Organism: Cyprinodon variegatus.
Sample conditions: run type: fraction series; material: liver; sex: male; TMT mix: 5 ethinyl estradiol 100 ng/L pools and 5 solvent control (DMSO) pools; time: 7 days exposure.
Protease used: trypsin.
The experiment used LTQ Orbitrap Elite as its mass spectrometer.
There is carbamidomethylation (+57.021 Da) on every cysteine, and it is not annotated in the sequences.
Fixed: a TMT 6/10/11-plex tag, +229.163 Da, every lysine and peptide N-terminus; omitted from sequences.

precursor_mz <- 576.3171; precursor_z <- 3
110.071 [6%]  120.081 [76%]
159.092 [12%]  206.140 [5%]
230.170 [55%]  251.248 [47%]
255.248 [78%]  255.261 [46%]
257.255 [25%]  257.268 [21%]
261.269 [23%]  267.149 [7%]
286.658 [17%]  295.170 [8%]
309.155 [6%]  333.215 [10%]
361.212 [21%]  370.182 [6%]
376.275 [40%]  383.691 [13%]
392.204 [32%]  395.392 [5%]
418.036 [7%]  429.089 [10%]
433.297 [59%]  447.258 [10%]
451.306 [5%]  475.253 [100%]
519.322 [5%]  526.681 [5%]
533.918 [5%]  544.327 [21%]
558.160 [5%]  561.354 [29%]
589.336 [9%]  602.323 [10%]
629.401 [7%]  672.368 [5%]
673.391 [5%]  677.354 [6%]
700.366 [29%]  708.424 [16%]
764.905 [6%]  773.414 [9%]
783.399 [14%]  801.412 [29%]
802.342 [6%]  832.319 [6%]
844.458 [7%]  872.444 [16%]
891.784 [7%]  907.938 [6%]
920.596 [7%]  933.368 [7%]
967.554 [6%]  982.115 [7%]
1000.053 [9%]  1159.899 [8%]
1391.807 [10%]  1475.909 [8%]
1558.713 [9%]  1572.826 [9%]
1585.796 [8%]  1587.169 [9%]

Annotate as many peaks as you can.
376.275 y1 +K; 433.297 y2 +G; 561.354 y3 +Q; 708.424 y4 +F; 361.212 b1 +M; 475.253 b2 +N; 700.366 b4 +PQ; 801.412 b5 +T; 872.444 b6 +A; 544.327 y3-NH3; 783.399 b5-H2O; 333.215 a1; 447.258 a2; 672.368 a4; 773.414 a5; 844.458 a6; 120.081 Imm-F; 230.170 intact tag

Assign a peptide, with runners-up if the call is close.
1. MNPQTAFFQGK [0.99]

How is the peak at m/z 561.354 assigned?
The signal at m/z 561.354 corresponds to y3, namely the last 3 residues (QGK), charge 1+.

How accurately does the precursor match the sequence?
Against the calculated m/z of 576.3165, the error is +1.0 ppm.

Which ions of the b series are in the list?
b1, b2, b4, b5 and b6.

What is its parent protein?
Sterol carrier protein 2b (A0A3Q2GC28), residues 97 to 107.